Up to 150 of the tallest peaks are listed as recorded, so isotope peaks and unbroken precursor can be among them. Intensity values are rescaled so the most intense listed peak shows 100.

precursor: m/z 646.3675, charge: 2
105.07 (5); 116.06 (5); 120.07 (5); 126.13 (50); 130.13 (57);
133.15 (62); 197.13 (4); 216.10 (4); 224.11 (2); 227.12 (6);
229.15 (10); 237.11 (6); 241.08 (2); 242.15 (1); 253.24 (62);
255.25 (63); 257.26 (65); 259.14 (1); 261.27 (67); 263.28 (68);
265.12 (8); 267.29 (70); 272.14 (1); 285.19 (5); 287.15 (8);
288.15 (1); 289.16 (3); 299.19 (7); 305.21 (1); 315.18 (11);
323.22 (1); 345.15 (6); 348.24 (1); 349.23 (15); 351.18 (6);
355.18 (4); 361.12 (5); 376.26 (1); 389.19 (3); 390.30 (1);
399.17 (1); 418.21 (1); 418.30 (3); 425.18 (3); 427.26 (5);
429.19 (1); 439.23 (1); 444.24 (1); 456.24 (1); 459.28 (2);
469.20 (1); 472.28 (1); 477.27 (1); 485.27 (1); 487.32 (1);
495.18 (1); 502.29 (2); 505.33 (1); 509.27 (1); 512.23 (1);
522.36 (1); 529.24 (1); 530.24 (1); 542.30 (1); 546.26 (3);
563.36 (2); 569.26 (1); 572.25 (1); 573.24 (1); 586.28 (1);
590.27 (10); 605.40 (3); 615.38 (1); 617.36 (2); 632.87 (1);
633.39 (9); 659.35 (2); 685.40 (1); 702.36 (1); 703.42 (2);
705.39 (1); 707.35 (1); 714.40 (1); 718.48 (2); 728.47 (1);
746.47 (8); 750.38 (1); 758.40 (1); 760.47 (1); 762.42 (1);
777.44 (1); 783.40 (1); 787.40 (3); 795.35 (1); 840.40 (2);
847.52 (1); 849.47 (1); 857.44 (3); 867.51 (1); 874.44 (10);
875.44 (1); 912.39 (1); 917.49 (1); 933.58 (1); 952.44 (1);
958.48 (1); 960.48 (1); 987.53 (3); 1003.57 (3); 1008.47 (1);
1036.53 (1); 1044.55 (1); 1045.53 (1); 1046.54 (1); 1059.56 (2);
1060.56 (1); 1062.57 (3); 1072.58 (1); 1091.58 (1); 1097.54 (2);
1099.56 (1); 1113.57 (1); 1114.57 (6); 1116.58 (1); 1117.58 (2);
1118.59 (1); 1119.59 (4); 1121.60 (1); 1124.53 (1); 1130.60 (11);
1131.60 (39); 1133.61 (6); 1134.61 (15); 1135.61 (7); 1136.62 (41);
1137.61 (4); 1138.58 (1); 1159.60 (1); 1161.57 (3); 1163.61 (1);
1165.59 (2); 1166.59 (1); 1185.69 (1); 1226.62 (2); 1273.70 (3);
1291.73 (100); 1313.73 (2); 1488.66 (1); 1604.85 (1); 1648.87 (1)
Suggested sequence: (tmtpro)-LSQLQENR 0.90
Modified residues: a TMTpro tag on the N-terminus; Chemical formula: C48[13C]7H95N15[15N]2O18; Matched intensity: 31%; Cleavages seen: 6 of 7; Neutral mass: 1290.720 Da
Peak annotations:
| m/z | ion |
|---|---|
| 126.13 | reporter |
| 130.13 | reporter |
| 133.15 | reporter |
| 265.12 | y4-NH3 2+ |
| 272.14 | y2-NH3 |
| 289.16 | y2 |
| 390.30 | a1 |
| 418.21 | y3 |
| 418.30 | b1 |
| 487.32 | b2-H2O |
| 505.33 | b2 |
| 529.24 | y4-NH3 |
| 546.26 | y4 |
| 605.40 | a3 |
| 615.38 | b3-H2O |
| 633.39 | b3 |
| 659.35 | y5 |
| 718.48 | a4 |
| 728.47 | b4-H2O |
| 746.47 | b4 |
| 787.40 | y6 |
| 874.44 | y7 |
| 875.44 | y7 isotope |
| 1003.57 | b6 |
| 1291.73 | precursor |

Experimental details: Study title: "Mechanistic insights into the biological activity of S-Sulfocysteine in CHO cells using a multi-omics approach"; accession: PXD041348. Sample origin: Cricetulus griseus. The sample: run type: fraction series; strain: CHO-K1 GS; material: cells; extract: tryptic peptides, high pH reversed-phase fraction; fraction: fraction 2. Peptides were produced with trypsin as the protease. Note that the instrument was timsTOF Pro.